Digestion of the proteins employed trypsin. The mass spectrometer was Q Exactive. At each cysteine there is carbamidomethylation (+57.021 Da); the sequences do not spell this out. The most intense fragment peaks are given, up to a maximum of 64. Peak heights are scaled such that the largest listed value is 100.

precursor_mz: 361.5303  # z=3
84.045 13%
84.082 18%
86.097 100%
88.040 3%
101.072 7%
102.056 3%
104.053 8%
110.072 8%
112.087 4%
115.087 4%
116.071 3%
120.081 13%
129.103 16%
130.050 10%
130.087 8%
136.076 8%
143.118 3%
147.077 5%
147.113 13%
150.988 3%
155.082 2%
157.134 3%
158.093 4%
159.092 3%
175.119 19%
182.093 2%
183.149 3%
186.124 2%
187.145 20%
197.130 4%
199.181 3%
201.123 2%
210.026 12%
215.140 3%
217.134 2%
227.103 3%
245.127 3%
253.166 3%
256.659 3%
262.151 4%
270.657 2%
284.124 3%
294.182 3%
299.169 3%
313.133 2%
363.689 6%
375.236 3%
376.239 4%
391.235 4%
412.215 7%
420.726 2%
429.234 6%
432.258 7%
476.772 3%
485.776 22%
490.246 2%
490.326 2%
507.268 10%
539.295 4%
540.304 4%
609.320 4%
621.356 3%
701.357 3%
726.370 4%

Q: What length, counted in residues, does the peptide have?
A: It contains 9 residues.

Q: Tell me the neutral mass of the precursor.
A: 1081.569 Da [(m/z − 1.00728) × 3].

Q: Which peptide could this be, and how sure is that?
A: FRVHGEPIQ, very strong, 99%

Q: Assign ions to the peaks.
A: 84.045 (imm(E-H2O)), 86.097 (imm(L/I)), 101.072 (imm(Q)), 102.056 (imm(E)), 110.072 (imm(H)), 112.087 (imm(R-NH3)), 120.081 (imm(F)), 130.050 (y1-NH3), 147.077 (y1), 270.657 (b4²⁺), 284.124 (int GEP), 299.169 (b5²⁺), 363.689 (b6²⁺), 412.215 (b7²⁺), 540.304 (b4), 726.370 (b6)